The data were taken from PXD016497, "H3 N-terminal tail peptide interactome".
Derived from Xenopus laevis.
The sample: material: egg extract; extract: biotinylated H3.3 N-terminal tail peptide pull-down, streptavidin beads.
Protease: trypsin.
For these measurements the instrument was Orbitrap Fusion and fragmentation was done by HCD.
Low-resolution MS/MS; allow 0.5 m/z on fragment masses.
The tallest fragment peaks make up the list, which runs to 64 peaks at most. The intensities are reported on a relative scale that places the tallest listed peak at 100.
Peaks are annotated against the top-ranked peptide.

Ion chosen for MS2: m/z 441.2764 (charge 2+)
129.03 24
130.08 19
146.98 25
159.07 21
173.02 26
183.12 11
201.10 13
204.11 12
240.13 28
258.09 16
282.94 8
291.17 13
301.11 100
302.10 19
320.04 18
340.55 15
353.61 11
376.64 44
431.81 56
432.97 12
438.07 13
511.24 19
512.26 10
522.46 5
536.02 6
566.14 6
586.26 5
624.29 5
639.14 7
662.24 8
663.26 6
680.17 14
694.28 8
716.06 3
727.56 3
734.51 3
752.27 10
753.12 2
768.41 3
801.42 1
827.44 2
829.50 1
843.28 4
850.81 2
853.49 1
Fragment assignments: 129.03 [y(1)-H2O], 146.98 [y(1)], 204.11 [y(2)], 240.13 [b(3)-H2O], 258.09 [b(3)], 301.11 [y(3)], 431.81 [precursor-H2O²⁺], 511.24 [y(5)], 624.29 [y(6)]
Sequence: GSILPIPGK, very likely, 95%
Modified residues: none | Calculated monoisotopic mass: 880.5382 Da | Mass error: +0.0 ppm | Cleavages seen: 5 of 8 | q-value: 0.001